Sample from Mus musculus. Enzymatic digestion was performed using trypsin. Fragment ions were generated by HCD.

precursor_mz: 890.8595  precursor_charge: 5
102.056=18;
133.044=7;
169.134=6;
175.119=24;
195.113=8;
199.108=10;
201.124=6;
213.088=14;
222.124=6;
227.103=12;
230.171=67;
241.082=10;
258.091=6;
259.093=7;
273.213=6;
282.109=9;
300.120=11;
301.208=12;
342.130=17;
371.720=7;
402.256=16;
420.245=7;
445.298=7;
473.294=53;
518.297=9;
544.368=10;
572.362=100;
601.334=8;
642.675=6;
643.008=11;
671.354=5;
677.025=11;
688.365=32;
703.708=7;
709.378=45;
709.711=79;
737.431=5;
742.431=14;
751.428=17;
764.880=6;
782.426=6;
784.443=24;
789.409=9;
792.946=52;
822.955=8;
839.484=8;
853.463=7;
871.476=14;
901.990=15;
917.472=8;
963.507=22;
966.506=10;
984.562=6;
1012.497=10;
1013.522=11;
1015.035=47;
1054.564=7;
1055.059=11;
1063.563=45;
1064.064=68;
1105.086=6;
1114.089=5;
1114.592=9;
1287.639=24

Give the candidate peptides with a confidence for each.
1. (+229.16)-ATAVPDSLC(+57.02)K(+229.16)T(+79.97)PEDISTPPEGTK(+229.16)PC(+57.02)LQTPVTSER (almost certain, 99%)

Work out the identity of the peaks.
y(1) = 175.12, y(6) = 688.37, y(7) = 789.41, y(8) = 917.47, y(11) = 1287.64, y(12)^2+ = 822.96, y(14)^2+ = 901.99, y(15)^2+ = 966.51, y(16)^2+ = 1015.04, y(16)^3+ = 677.03, y(17)^2+ = 1063.56, y(17)^3+ = 709.38, y(18)^2+ = 1114.09, b(1) = 301.21, b(2) = 402.26, b(3) = 473.29, b(4) = 572.36, b(6) = 784.44, b(7) = 871.48, b(8) = 984.56, b(10)^2+ = 751.43, b(14)^2+ = 1012.50, y(9)-NH3 = 1013.52, y(17)-H2O^2+ = 1054.56, y(17)-NH3^2+ = 1055.06, y(18)-H2O^2+ = 1105.09, b(7)-H2O = 853.46, b(11)-H3PO4^2+ = 792.95, b(14)-H3PO4^2+ = 963.51, a(1) = 273.21, a(3) = 445.30, a(4) = 544.37, int(PP) = 195.11, int(TP) = 199.11, int(SL) = 201.12, int(PD) = 213.09, int(PE) = 227.10, int(PC(+57.02)) = 258.09, int(PDS-H2O) = 282.11, int(PDS) = 300.12, int(PED) = 342.13, int(C(+57.02)K(+229.16)) = 518.30, int(PEGTK(+229.16)) = 742.43, int(PPEGTK(+229.16)) = 839.48, E immonium = 102.06, C(cam) immonium = 133.04, whole tag = 230.17, y(17)^3+ 13C = 709.71, y(17)^2+ 13C = 1064.06, y(18)^2+ 13C = 1114.59

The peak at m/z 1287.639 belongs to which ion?
m/z 1287.639 is y(11): the last 11 residues (PCLQTPVTSER), charge 1+.